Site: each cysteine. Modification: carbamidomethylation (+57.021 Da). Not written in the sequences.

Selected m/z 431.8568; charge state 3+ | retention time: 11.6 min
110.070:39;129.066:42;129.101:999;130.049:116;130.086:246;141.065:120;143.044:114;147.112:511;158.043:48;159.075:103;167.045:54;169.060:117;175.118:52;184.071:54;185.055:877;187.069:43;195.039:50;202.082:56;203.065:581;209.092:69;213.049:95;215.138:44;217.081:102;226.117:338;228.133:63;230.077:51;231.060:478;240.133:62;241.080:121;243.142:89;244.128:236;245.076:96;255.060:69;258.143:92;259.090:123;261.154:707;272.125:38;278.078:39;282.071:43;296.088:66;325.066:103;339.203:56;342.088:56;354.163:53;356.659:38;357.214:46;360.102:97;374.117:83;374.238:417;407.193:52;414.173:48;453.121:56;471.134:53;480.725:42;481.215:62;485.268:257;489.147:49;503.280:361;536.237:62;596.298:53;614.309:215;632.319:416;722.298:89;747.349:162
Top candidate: EGEQKGEEMEK
Confidence in the match: 90%
Modifications: none
Chemical formula: C51H84N14O23S
Monoisotopic mass: 1292.5554 Da
Mass error: -5.3 ppm
Bonds covered: 5 of 10
From protein: Sodium-dependent phosphate transporter 1 (SLC20A1, Q8WUM9)
Precursor neutral mass: 1292.549 Da
Stretches of unproven order: E1-G2, E3-K5, G6-E7, M9-E10
Peak labels: 129.101 is y1-H2O, 130.086 is y1-NH3, 147.112 is y1, 159.075 is a2, 169.060 is b2-H2O, 187.069 is b2, 258.143 is y2-H2O, 407.193 is y3, 480.725 is y8-H2O++, 481.215 is y8-NH3++, 536.237 is y4, 722.298 is y6

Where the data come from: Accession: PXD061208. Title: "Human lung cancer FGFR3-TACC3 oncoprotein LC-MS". The biological material was derived from Homo sapiens. Sample conditions: strain: A549; material: cell lysate immunoprecipitate; extract: anti-FLAG immunoprecipitation. Protein cleavage by trypsin. Measured on Orbitrap Exploris 480 (HCD).